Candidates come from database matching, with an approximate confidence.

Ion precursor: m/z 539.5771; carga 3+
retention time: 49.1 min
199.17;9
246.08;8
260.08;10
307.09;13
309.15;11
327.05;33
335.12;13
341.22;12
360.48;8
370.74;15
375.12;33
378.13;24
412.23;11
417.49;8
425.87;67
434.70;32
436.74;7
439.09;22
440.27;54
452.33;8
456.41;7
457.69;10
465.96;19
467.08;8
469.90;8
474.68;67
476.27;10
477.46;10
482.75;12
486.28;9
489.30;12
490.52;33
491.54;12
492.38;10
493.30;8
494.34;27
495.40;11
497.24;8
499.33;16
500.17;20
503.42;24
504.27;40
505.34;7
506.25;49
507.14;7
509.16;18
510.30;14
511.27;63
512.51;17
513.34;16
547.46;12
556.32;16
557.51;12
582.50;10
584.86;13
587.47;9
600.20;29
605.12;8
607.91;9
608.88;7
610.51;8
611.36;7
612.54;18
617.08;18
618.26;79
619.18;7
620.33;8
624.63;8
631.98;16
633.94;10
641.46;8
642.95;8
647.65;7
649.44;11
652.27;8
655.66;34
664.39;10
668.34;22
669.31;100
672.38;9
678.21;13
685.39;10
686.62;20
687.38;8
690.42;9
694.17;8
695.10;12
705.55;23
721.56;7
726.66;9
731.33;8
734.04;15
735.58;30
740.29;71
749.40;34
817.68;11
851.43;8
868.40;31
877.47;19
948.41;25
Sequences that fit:
- C(+57.02)ISGSLMQAYQAC(+57.02)K, probability 99%
PTMs: carbamidomethylation on C1 and carbamidomethylation on C13 | Chemical formula: C66H109N19O22S3 | Bonds covered: 9 of 13 | Residues whose order the peaks leave open: C1-I2, S3-L6
Peak identities:
- y5, 669.31
- b6, 618.26
- y6, 740.29
- b9++, 474.68
- y4, 506.25
- b7, 749.40
- b12++, 655.66
- b7++, 375.12
- y7++, 434.70
- y7, 868.40
- b13++, 735.58
- y10++ or b6-H2O, 600.20
- b9, 948.41
- y3, 378.13
- y8++, 500.17
- b8, 877.47
- b10++, 556.32
- y2, 307.09
- y12++, 672.38
- y5-NH3, 652.27
- b7-H2O, 731.33
- a2, 246.08
- b6 iso1, 619.18
- y4 iso1, 507.14

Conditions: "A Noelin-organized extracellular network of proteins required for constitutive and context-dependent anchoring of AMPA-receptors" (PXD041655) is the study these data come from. Organisms in this study: Mus musculus and Rattus norvegicus. The protein sample was treated with trypsin for digestion. Fragmentation by CID. MS2 resolution: low (0.5 m/z tolerance).